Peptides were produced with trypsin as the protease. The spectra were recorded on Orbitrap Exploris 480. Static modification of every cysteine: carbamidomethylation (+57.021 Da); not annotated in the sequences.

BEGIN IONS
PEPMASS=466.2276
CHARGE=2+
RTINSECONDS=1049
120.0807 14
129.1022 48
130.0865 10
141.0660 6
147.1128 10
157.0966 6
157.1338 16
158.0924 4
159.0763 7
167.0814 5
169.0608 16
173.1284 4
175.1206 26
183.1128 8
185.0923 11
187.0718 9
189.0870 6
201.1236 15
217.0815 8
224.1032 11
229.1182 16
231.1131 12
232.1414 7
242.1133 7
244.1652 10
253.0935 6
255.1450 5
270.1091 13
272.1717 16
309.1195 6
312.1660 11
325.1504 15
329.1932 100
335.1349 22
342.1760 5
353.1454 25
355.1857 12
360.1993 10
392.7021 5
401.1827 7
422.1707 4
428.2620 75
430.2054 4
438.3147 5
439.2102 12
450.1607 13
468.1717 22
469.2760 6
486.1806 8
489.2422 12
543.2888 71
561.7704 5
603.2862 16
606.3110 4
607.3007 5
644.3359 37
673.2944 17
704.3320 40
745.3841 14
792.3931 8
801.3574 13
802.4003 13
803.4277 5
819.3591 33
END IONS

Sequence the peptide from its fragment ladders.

Precursor m/z 466.2276, charge 2+, neutral mass 930.441 Da.

Take water plus a proton (19.018) as the start and read the y series from the C-terminus:
y1 175.1206: +156.1028 = R
y2 272.1717: +97.0511 = P
y3 329.1932: +57.0215 = G
y4 428.2620: +99.0688 = V
y5 543.2888: +115.0268 = D
y6 644.3359: +101.0471 = T
y7 745.3841: +101.0482 = T
y8 802.4003: +57.0162 = G
Step from the final y ion to the whole peptide (MH+): 129.05 = E

Spectrum assigned to EGTTDVGPR (calc. 930.441 Da).

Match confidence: 99%
What each peak is:
175.1206: y1
272.1717: y2
329.1932: y3
428.2620: y4
543.2888: y5
644.3359: y6
745.3841: y7
802.4003: y8
187.0718: b2
158.0924: y1-NH3
255.1450: y2-NH3
312.1660: y3-NH3
392.7021: y8-H2O^2+
169.0608: b2-H2O
270.1091: b3-H2O
486.1806: b5-H2O
159.0763: a2
129.1022: internal VG-CO
157.0966: internal VG
189.0870: internal TD-CO
217.0815: internal TD